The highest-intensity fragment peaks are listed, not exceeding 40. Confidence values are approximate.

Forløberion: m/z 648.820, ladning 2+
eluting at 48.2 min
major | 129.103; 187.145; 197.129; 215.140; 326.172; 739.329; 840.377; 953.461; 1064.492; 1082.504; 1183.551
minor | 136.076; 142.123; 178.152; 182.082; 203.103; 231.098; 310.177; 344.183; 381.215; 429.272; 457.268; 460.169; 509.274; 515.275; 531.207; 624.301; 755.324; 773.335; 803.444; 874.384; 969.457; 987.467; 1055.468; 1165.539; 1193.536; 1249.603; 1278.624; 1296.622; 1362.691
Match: LTELTDDQAKY, 0.99
PTMs: none; Theoretical neutral mass: 1295.6245 Da; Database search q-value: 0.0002; Source protein: S-adenosylhomocysteine hydrolase-like protein 1 (AHCYL1, O43865); Organism: Homo sapiens; Measured neutral mass: 1295.625 Da; Stretches of unproven order: none
Ions assigned: immonium Y at 136.076, y1 at 182.082, a2 at 187.145, b2-18 at 197.129, internal TE-28 at 203.103, b2 at 215.140, internal TE at 231.098, y2 at 310.177, b3-18 at 326.172, b3 at 344.183, y3 at 381.215, a4 at 429.272, b4 at 457.268, internal TDDQ at 460.169, y4 at 509.274, y5 at 624.301, y6 at 739.329, y7 at 840.377, y8 at 953.461, b9-18 at 969.457, b9 at 987.467, y9-18 at 1064.492, y9 at 1082.504, y10-18 at 1165.539, y10 at 1183.551

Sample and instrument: Sample from Homo sapiens. Immunopeptidomics of HLA class I peptides from HCT116 colon cancer cells treated with the PRMT5 inhibitor T1-44 or DMSO vehicle. The aim is to find retained-intron-derived peptides presented on MHC class I after PRMT5 inhibition. Protease digestion: not performed. Acquisition instrument: Orbitrap Fusion Lumos.